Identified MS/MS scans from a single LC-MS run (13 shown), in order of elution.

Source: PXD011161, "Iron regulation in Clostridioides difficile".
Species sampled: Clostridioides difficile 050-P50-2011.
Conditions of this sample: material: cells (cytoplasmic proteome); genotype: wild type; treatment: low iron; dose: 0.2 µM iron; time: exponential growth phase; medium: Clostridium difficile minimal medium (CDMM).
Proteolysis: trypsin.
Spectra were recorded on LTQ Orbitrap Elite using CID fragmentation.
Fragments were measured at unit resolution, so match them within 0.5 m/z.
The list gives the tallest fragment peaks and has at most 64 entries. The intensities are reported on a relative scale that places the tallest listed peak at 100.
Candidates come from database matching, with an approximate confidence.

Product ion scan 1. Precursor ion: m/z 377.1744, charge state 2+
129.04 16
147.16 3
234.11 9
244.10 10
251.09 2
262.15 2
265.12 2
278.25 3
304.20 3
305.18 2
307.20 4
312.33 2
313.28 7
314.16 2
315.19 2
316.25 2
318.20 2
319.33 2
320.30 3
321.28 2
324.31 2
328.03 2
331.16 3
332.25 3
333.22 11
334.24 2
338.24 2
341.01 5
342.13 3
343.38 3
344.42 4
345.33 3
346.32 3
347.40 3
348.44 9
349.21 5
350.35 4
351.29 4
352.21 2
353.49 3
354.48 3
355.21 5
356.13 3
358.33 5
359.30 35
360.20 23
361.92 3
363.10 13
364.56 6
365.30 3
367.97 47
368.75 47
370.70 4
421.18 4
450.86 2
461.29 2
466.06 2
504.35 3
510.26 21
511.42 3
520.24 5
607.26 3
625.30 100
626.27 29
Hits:
1. GADFESK [99%]
Modifications: none
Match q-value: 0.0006
Neutral mass: 752.334 Da
Annotated peaks:
- 625.30: y5
- 367.97: precursor-H2O^2+
- 626.27: y5 M+1
- 510.26: y4
- 129.04: b2
- 363.10: y3
- 244.10: b3
- 234.11: y2
- 520.24: b5
- 511.42: y4 M+1
- 147.16: y1

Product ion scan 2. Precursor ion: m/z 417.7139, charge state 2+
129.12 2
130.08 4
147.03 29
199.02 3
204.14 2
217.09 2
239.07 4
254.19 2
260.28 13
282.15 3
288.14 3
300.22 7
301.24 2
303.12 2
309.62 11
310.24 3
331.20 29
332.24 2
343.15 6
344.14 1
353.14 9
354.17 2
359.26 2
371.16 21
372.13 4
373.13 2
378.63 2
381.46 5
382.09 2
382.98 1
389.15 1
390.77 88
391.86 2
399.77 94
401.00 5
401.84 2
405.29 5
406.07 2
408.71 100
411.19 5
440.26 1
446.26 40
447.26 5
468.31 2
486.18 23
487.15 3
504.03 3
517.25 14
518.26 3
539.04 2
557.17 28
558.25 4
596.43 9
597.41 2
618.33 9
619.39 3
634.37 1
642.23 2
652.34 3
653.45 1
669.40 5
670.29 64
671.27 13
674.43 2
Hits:
1. ESTADAIK [99%]
Modifications: none
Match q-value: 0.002
Neutral mass: 833.413 Da
Annotated peaks:
- 408.71: precursor-H2O^2+
- 670.29: b7-H2O
- 446.26: y4
- 331.20: y3
- 147.03: y1
- 557.17: b6-H2O
- 486.18: b5-H2O
- 371.16: b4-H2O
- 517.25: y5
- 671.27: b7-H2O M+1
- 260.28: y2
- 309.62: y6^2+
- 353.14: y7^2+
- 618.33: y6
- 300.22: b3-H2O
- 447.26: y4 M+1
- 130.08: y1-NH3
- 558.25: b6-H2O M+1
- 372.13: b4-H2O M+1
- 619.39: y6 M+1
- 518.26: y5 M+1
- 199.02: b2-H2O
- 487.15: b5-H2O M+1
- 129.12: y1-H2O

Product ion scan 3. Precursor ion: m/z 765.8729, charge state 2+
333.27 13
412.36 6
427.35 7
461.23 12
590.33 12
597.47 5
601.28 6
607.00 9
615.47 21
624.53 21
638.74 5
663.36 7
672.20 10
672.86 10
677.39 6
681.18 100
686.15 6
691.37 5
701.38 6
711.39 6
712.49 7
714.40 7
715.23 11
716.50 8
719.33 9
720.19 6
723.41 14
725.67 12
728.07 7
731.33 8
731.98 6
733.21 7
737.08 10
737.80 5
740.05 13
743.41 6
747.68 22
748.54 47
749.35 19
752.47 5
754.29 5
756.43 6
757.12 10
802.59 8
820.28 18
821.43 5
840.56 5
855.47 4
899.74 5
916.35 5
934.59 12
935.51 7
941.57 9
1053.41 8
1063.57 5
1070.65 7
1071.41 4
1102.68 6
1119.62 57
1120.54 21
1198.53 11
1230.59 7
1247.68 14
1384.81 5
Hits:
1. AVLQGQNTEEQGEK [99%]
Modifications: none
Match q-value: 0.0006
Taxon: Clostridioides difficile
Neutral mass: 1529.731 Da
Annotated peaks:
- 681.18: y12^2+
- 1119.62: y10
- 615.47: y11-H2O^2+
- 1120.54: y10 M+1
- 624.53: y11^2+
- 820.28: y7
- 1247.68: y11
- 333.27: y3
- 590.33: y5
- 934.59: y8
- 461.23: y4
- 1198.53: b11
- 757.12: precursor-H2O^2+
- 941.57: b9
- 719.33: y6
- 1053.41: b10-NH3
- 935.51: y8 M+1
- 1070.65: b10
- 1230.59: y11-NH3
- 701.38: y6-H2O
- 711.39: b7
- 1102.68: y10-NH3
- 412.36: b4
- 916.35: y8-H2O
- 1384.81: b13
- 821.43: y7 M+1
- 597.47: b6

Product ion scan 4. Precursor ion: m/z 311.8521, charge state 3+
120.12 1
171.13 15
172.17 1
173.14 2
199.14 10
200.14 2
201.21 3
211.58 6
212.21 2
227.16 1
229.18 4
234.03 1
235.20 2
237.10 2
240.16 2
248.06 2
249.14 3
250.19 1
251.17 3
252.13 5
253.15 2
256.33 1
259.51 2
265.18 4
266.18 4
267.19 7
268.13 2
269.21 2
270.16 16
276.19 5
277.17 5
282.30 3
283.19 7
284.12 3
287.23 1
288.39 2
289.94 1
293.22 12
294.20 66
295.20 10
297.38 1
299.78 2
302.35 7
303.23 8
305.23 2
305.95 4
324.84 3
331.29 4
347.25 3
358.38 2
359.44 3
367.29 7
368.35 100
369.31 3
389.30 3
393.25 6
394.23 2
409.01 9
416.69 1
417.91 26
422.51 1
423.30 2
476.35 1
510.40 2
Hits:
1. VVSPEFKK [95%]
Modifications: none
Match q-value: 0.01
Neutral mass: 932.534 Da
Annotated peaks:
- 368.35: y6^2+
- 417.91: y7^2+
- 171.13: a2
- 199.14: b2
- 409.01: y7-H2O^2+

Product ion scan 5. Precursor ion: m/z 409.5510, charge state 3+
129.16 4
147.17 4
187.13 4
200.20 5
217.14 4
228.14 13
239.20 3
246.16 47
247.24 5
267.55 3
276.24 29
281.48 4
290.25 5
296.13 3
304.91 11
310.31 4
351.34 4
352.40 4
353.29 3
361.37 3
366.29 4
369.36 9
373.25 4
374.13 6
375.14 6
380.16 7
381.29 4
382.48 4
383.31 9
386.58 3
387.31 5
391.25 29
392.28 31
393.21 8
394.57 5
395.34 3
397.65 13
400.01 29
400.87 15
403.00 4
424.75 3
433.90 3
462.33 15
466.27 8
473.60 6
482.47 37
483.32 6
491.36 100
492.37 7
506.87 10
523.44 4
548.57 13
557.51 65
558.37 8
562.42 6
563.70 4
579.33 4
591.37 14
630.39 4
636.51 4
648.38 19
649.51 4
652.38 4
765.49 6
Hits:
1. ITHNLGETDVK [99%]
Modifications: none
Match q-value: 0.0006
Neutral mass: 1225.631 Da
Annotated peaks:
- 491.36: b9^2+
- 557.51: y10^2+
- 246.16: y2
- 482.47: b9-H2O^2+
- 648.38: y6
- 462.33: y4
- 591.37: y5
- 228.14: y2-H2O
- 548.57: y10-H2O^2+
- 506.87: y9^2+
- 383.31: b7^2+
- 466.27: b4
- 765.49: b7
- 290.25: b5^2+
- 649.51: y6 M+1
- 579.33: b5
- 147.17: y1
- 129.16: y1-H2O
- 636.51: b6
- 433.90: b8^2+

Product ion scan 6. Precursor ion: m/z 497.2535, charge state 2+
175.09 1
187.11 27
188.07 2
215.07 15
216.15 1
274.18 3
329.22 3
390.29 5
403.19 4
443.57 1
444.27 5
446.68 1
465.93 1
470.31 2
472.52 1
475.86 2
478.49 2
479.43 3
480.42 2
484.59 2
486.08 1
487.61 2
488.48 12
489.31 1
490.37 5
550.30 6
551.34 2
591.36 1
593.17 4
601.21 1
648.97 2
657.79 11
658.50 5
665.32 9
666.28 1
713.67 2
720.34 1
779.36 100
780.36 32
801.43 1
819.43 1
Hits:
1. TINDFEVR [99%]
Modifications: none
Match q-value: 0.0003
Neutral mass: 992.492 Da
Annotated peaks:
- 779.36: y6
- 780.36: y6 M+1
- 187.11: a2
- 215.07: b2
- 488.48: precursor-H2O^2+
- 665.32: y5
- 550.30: y4
- 444.27: b4
- 390.29: y6^2+
- 403.19: y3
- 274.18: y2
- 329.22: b3
- 551.34: y4 M+1
- 666.28: y5 M+1

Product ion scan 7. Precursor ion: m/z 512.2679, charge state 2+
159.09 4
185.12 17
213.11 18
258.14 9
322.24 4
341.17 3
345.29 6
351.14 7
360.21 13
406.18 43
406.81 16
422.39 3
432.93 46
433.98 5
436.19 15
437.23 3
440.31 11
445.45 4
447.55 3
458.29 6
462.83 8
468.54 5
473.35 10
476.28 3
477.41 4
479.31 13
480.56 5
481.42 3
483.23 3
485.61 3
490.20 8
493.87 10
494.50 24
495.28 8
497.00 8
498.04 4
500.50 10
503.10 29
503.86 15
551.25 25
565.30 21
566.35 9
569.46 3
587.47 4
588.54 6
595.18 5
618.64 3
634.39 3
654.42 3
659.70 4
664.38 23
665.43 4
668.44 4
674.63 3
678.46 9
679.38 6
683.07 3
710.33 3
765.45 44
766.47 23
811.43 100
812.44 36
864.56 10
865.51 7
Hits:
1. VIFIDM[+15.9949]NR [99%]
Modifications: oxidation on M6
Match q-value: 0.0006
Neutral mass: 1022.521 Da
Annotated peaks:
- 811.43: y6
- 406.18: y6^2+
- 812.44: y6 M+1
- 503.10: precursor-H2O^2+
- 551.25: y4
- 664.38: y5
- 213.11: b2
- 185.12: a2
- 436.19: y3
- 360.21: b3
- 473.35: b4
- 462.83: y7^2+
- 665.43: y5 M+1
- 437.23: y3 M+1

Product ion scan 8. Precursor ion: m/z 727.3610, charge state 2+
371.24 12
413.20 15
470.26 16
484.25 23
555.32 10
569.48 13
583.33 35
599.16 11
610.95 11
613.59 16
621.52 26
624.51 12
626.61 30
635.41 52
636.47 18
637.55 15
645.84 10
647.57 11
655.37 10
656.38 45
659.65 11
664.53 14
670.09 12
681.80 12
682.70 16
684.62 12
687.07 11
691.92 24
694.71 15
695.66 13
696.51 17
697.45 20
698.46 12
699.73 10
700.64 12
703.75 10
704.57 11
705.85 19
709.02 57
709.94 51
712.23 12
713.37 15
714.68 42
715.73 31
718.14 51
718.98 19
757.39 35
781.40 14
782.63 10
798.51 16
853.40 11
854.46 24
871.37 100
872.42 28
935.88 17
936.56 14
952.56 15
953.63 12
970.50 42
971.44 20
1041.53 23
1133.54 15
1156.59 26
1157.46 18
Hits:
1. ALLDAVNTGDYSSK [99%]
Modifications: none
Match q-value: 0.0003
Taxon: Clostridioides difficile
Neutral mass: 1452.707 Da
Annotated peaks:
- 871.37: y8
- 635.41: y12^2+
- 718.14: precursor-H2O^2+
- 656.38: y6
- 970.50: y9
- 757.39: y7
- 583.33: b6
- 872.42: y8 M+1
- 1156.59: y11
- 691.92: y13^2+
- 1041.53: y10
- 484.25: y4 or b5
- 697.45: b7
- 971.44: y9 M+1
- 1157.46: y11 M+1
- 798.51: b8
- 413.20: b4
- 952.56: b10-H2O
- 1133.54: b11
- 953.63: b10-H2O M+1
- 599.16: y5
- 853.40: y8-H2O
- 555.32: a6

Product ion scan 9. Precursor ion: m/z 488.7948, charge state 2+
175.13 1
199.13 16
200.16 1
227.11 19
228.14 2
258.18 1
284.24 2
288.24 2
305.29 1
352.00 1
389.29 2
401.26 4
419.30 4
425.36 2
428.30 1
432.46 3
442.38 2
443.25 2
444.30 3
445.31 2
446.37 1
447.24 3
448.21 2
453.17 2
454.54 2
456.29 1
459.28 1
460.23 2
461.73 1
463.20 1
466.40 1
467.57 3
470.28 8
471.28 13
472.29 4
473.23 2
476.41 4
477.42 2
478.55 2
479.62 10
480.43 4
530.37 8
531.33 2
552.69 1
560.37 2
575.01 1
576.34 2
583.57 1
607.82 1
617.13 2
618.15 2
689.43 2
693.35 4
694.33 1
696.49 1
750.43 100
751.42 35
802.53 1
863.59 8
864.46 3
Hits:
1. ILGYEIIR [99%]
Modifications: none
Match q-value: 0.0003
Neutral mass: 975.575 Da
Annotated peaks:
- 750.43: y6
- 751.42: y6 M+1
- 227.11: b2
- 199.13: a2
- 479.62: precursor-H2O^2+
- 530.37: y4
- 863.59: y7
- 693.35: y5
- 401.26: y3
- 419.30: a4
- 432.46: y7^2+
- 447.24: b4
- 864.46: y7 M+1
- 288.24: y2
- 689.43: b6
- 531.33: y4 M+1
- 694.33: y5 M+1

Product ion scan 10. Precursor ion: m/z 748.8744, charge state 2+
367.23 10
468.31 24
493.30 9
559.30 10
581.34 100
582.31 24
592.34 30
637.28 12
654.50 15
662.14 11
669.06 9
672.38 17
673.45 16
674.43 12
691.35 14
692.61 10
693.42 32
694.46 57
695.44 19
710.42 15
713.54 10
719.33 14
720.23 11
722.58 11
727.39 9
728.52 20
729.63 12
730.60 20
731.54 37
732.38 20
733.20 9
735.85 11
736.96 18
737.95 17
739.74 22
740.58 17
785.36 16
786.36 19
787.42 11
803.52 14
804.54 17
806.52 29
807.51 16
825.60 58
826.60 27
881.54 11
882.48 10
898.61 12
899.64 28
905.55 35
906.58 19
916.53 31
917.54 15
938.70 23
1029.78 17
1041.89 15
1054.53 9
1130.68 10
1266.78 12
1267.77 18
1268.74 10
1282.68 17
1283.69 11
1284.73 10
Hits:
1. TEFDVVLTDVGSSK [90%]
Modifications: none
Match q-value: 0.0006
Taxon: Clostridioides difficile
Neutral mass: 1495.734 Da
Annotated peaks:
- 905.55: y9
- 693.42: y7
- 592.34: y6 or b5
- 806.52: y8
- 906.58: y9 M+1
- 804.54: b7
- 807.51: y8 M+1
- 691.35: b6
- 1266.78: y12
- 493.30: b4

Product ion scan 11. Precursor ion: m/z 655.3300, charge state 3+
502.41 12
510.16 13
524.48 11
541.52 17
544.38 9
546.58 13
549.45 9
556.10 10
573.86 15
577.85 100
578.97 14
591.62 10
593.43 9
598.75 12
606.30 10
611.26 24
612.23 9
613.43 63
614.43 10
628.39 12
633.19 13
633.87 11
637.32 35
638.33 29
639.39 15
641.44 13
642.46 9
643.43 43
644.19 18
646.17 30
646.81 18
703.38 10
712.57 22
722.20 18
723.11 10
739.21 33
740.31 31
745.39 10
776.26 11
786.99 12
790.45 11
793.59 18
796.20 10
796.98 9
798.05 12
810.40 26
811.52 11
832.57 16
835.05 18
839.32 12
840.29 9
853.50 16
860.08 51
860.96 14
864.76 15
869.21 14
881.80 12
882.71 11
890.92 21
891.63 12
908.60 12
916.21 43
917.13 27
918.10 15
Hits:
1. NININAVAPGFIETDM[+15.9949]TK [90%]
Modifications: oxidation on M16
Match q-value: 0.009
Neutral mass: 1962.968 Da
Annotated peaks:
- 577.85: y10^2+
- 613.43: y11^2+
- 740.31: y6
- 810.40: b8
- 611.26: y5
- 510.16: y4
- 811.52: b8 M+1
- 612.23: y5 M+1

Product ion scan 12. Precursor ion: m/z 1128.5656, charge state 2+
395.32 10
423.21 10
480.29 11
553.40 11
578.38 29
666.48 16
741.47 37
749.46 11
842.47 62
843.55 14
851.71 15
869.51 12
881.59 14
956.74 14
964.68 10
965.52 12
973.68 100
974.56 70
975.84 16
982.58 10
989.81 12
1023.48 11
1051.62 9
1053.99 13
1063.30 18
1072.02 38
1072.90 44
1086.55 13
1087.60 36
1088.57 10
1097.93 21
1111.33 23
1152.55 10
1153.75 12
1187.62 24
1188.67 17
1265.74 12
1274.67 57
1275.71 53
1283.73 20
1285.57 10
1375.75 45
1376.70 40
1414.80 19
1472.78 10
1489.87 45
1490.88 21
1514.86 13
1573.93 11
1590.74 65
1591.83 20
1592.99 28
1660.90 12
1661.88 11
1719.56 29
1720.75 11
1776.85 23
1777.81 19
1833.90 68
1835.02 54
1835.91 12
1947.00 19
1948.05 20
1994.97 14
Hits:
1. IPVLGGETNTSTIMTYGYNPK [99%]
Modifications: none
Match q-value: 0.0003
Neutral mass: 2255.117 Da
Annotated peaks:
- 973.68: y8
- 974.56: y8 M+1
- 1833.90: y17
- 1590.74: y14
- 842.47: y7
- 1274.67: y11
- 1835.02: y17 M+1
- 1275.71: y11 M+1
- 1489.87: y13
- 1375.75: y12
- 1376.70: y12 M+1
- 1072.02: y20^2+
- 741.47: y6
- 578.38: y5
- 1187.62: y10
- 1776.85: y16
- 1490.88: y13 M+1
- 1591.83: y14 M+1
- 1948.05: y18 M+1
- 1283.73: b13
- 1777.81: y16 M+1
- 1947.00: y18
- 1414.80: b14
- 1188.67: y10 M+1
- 666.48: b7
- 881.59: b9
- 1994.97: b19-H2O
- 843.55: y7 M+1
- 1086.55: y9
- 965.52: b10-NH3
- 1265.74: b13-H2O
- 1660.90: b16-H2O
- 480.29: b5
- 1023.48: y19^2+
- 749.46: b8-H2O
- 423.21: b4
- 1472.78: y13-NH3
- 395.32: a4
- 1152.55: b12-H2O
- 982.58: b10
- 1051.62: b11-H2O

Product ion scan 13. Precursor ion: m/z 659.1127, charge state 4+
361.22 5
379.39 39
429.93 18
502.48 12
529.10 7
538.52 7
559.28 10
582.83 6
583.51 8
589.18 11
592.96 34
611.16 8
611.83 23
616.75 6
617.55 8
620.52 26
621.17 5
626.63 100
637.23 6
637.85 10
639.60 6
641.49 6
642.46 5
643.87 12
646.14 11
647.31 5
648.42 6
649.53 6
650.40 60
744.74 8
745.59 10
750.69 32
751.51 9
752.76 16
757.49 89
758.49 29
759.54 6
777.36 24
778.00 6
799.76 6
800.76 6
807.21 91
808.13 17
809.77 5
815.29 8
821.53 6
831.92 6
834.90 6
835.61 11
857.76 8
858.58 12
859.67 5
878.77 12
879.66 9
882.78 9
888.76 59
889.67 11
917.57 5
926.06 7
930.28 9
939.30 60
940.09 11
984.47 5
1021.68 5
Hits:
1. ATNPHQPGSSIKPLAIYTPAIDTLK [90%]
Modifications: none
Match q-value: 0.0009
Neutral mass: 2632.422 Da
Annotated peaks:
- 626.63: b18^3+
- 807.21: b16^2+
- 757.49: y7
- 939.30: b18^2+
- 888.76: b17^2+
- 379.39: y7^2+
- 592.96: b17^3+
- 750.69: b15^2+
- 758.49: y7 M+1
- 429.93: y8^2+
- 858.58: y8
- 589.18: y5
- 930.28: b18-H2O^2+
- 1021.68: y9
- 361.22: y3
- 859.67: y8 M+1